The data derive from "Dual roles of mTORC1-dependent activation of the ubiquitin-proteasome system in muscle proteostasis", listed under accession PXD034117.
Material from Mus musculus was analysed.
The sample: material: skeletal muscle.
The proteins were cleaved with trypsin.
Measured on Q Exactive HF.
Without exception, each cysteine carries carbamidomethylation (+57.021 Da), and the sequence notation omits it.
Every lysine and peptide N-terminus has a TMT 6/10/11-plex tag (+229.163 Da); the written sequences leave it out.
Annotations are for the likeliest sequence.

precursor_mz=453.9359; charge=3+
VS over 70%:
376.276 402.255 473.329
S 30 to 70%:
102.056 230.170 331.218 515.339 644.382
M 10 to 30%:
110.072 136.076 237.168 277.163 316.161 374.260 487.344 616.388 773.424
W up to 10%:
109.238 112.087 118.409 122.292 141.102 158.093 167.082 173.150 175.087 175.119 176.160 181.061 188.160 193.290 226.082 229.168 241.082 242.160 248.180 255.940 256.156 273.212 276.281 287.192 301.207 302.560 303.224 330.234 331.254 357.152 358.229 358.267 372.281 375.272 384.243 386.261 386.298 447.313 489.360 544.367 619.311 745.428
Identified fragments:
  376.276 y1
  473.329 y2
  237.168 y2²⁺
  331.218 b1
  402.255 b2
  515.339 b3
  644.382 b4
  773.424 b5
  358.267 y1-H2O
  384.243 b2-H2O
  303.224 a1
  374.260 a2
  487.344 a3
  616.388 a4
  745.428 a5
  102.056 immonium E
  230.170 intact tag
Sequence: TALEENPK
Match probability: 99%
Modified residues: only the fixed ones
Chemical formula: C54[13C]8H104N12[15N]2O19
Calculated mass: 1358.7811 Da
Precursor mass error: +3.5 ppm
Matched intensity: 77%
Backbone bonds with an ion: 7 of 7
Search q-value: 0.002
Source protein: Phosducin-like protein 3 (Pdcl3, Q8BVF2)
Organism: Mus musculus
Stretches of unproven order: none